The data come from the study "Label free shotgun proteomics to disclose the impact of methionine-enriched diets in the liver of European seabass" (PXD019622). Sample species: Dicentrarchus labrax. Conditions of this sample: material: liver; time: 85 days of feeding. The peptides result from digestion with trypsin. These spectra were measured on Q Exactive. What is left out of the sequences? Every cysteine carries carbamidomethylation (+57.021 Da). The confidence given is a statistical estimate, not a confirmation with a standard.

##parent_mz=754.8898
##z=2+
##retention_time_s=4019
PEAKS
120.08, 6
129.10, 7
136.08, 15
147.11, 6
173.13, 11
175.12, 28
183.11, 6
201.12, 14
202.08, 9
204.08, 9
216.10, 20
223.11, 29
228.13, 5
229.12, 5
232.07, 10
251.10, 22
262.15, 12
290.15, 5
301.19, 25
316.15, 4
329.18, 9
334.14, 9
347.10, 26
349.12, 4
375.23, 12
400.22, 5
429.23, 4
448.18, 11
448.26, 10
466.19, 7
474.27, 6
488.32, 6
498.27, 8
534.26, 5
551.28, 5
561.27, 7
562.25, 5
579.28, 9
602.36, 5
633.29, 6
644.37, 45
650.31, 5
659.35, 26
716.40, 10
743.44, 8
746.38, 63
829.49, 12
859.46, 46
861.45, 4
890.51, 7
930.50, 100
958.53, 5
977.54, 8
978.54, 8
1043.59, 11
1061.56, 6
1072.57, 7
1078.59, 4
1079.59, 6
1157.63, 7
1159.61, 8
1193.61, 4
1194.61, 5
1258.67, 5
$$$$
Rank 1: SYTNIAISGQAIDR
Estimated probability: 0.99
PTMs: none
Mass error: +1.3 ppm
Matched intensity: 61%
Bond coverage: 10 of 13
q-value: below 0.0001
Neutral mass: 1507.765 Da
Order not shown by the fragments: S1-Y2, G9-Q10, A11-I12
Identified fragments: 136.08 imm. Y | 173.13 internal IS-28 | 175.12 y1 | 183.11 internal IS-18 | 201.12 internal IS | 216.10 internal TN | 223.11 a2 | 228.13 internal NI | 229.12 internal ID | 251.10 b2 | 290.15 y2 | 329.18 internal TNI | 334.14 b3-18 | 400.22 internal TNIA | 448.18 b4-18 | 466.19 b4 | 474.27 y4 | 551.28 a5 | 561.27 b5-18 | 562.25 b5-17 | 579.28 b5 | 633.29 b6-17 | 650.31 b6 | 659.35 y6 | 746.38 y7 | 859.46 y8 | 930.50 y9 | 1043.59 y10 | 1157.63 y11 | 1258.67 y12